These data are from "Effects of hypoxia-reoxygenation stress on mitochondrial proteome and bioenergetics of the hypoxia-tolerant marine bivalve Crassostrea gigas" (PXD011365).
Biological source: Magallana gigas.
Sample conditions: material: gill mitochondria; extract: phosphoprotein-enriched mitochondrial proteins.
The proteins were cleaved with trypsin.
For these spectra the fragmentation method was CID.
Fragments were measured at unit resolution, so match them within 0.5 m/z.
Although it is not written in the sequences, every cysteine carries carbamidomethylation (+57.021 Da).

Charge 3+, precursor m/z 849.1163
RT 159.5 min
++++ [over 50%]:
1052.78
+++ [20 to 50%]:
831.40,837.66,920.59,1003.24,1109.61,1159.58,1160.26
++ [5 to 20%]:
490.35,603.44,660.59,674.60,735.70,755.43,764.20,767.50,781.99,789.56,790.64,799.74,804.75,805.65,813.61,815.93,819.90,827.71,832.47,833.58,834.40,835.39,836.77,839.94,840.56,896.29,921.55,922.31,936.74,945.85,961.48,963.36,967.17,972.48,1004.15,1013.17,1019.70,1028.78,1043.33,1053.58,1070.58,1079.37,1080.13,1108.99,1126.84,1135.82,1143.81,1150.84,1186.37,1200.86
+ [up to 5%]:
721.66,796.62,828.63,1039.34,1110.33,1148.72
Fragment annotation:
490.35 → y4
603.44 → y5 +I
674.60 → y6 +A
789.56 → y7 +D
920.59 → y8 +M
660.59 → y11 2+ +HYV
896.29 → y15 2+
945.85 → y16 2+ +V
1003.24 → y17 2+ +D
1052.78 → y18 2+ +V
1108.99 → y19 2+ +I
1159.58 → y20 2+ +T
755.43 → b7
764.20 → b13 2+
813.61 → b14 2+ +V
1028.78 → b18 2+
1079.37 → b19 2+ +T
1135.82 → b20 2+ +L
1186.37 → b21 2+ +T
921.55 → y8 13C
Leading candidate: LNTIVDVTQELHYVMDAITLTR, probability 0.99
Elemental formula: C112H185N29O36S
Bond coverage: 16 of 21
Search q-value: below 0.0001
Observed mass: 2544.327 Da
Stretches of unproven order: L1-N2, T8-L11, H12-Y13